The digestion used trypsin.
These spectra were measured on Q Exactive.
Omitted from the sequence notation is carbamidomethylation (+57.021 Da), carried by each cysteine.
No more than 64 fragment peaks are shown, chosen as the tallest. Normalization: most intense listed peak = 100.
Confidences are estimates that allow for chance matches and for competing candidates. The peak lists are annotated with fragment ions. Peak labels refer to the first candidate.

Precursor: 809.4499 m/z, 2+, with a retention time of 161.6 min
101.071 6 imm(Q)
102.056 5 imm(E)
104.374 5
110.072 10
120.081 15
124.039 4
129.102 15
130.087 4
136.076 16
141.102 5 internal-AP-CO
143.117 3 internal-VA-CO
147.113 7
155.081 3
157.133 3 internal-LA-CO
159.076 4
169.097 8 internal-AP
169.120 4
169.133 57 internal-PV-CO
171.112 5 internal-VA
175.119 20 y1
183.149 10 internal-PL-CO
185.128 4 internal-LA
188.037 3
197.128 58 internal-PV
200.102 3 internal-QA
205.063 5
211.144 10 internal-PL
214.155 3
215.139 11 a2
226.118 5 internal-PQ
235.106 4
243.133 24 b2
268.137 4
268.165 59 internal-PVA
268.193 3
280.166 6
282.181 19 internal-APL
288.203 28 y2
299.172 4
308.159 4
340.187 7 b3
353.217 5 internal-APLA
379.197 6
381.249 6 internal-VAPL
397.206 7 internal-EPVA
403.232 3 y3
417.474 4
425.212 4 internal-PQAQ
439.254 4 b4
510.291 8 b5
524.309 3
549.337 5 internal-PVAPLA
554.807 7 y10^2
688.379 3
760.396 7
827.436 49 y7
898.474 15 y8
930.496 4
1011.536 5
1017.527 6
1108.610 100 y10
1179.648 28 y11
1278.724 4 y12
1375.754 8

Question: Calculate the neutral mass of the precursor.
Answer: Mass (neutral) 1616.885 Da, computed as (m/z − 1.00728) × 2.

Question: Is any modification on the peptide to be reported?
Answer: No.

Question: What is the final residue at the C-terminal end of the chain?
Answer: R (arginine).

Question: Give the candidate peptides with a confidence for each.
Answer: IEPVAPLAPQAQDLR (confidence 99%)

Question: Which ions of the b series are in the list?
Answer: b2, b3, b4 and b5.

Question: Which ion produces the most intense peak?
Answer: The ion y10 gives the peak at m/z 1108.610; it corresponds to the last 10 residues (PLAPQAQDLR), charge 1+.

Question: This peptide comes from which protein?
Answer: UDP-N-acetylenolpyruvoylglucosamine reductase (murB, Q7WGH4), residues 10 to 24.

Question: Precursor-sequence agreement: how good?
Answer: Error -2.1 ppm vs. calculated m/z 809.4516.